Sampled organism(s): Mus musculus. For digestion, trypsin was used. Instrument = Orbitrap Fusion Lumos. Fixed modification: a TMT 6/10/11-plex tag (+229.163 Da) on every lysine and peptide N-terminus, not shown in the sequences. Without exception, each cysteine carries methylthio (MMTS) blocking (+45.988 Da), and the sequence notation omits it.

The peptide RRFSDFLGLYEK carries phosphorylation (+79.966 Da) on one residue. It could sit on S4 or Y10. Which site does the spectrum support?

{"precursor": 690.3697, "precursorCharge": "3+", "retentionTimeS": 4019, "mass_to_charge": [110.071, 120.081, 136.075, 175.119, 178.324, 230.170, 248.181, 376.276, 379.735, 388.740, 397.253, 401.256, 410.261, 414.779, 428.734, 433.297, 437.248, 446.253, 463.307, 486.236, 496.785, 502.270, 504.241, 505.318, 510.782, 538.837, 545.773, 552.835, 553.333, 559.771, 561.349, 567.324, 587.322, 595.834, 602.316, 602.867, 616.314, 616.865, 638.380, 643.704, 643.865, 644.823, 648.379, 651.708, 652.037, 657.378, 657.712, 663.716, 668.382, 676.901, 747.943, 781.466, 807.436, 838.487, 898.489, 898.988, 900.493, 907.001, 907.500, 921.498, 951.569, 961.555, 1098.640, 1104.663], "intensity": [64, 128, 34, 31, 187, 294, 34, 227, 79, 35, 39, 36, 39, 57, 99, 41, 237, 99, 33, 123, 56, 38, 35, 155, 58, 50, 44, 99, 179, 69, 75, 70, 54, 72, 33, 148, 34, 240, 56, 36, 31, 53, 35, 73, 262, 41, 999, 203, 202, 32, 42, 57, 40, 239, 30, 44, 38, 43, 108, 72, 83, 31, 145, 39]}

S4 fits y3 at 668.382, y5 at 838.487 and y7 at 1098.640; the alternative, Y10, fails to. The modification is assigned to S4: RRFS(+79.97)DFLGLYEK.

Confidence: 0.99
Peak assignments: y1 376.276, y2 505.318, y3 668.382, y4 781.466, y5 838.487, y6 951.569, y7 1098.640, b5++ 486.236, b6++ 559.771, b7++ 616.314, b8++ 644.823, b4-H3PO4++ 379.735, b5-H3PO4++ 437.248, b6-H3PO4++ 510.782, b7-H3PO4++ 567.324, b8-H3PO4++ 595.834, precursor-H3PO4+++ 657.712, Imm-F 120.081, Imm-Y 136.075, intact tag 230.170